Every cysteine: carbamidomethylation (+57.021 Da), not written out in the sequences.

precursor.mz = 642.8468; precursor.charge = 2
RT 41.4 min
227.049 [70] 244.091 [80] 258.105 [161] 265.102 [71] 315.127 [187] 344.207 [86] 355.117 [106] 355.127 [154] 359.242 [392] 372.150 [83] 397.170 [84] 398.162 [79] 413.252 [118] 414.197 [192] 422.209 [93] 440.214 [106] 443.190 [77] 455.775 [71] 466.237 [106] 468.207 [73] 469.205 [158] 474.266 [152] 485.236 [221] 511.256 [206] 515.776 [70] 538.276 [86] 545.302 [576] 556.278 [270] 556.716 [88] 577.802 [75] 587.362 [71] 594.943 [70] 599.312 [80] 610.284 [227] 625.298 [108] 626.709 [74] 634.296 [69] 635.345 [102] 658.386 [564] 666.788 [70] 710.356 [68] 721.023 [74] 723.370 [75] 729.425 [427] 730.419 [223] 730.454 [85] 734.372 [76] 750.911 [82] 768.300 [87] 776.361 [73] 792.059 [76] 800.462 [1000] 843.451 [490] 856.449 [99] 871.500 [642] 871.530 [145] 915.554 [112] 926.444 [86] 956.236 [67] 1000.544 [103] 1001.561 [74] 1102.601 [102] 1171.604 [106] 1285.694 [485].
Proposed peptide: IGNEAAALADAIR
Confidence: secure, 99%
Mods: none | Chemical formula: C54H93N17O19 | Mass error: -3.4 ppm | Bonds covered: 9 of 12 | Protein: DNA gyrase subunit A (gyrA, A0A0H3C8L4) | Protein positions: 474-486 | Measured neutral mass: 1283.679 Da | Peptide ends: one end was not made by the enzyme
Matched peaks: y3 +AIR 359.242; y4 +D 474.266; y5 +A 545.302; y6 +L 658.386; y7 +A 729.425; y8 +A 800.462; y9 +A 871.500; y10 +E 1000.544; y12 +GN 1171.604; b4 414.197; b5 +A 485.236; b6 +A 556.278; b10 926.444; y12-NH3++ 577.802; b4-NH3 397.170; b5-NH3 468.207; b7-NH3 610.284; b8-NH3 723.370; internal NE 244.091; internal NEA 315.127; internal GNEA 372.150

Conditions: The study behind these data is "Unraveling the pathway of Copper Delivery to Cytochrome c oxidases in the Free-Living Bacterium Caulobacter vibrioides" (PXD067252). Sample from Caulobacter vibrioides NA1000. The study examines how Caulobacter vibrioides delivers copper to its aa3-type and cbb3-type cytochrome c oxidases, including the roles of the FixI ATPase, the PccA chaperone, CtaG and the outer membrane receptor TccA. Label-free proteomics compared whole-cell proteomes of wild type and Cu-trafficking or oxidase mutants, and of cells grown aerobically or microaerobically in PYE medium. Digestion was done with trypsin. The instrument used was timsTOF Pro.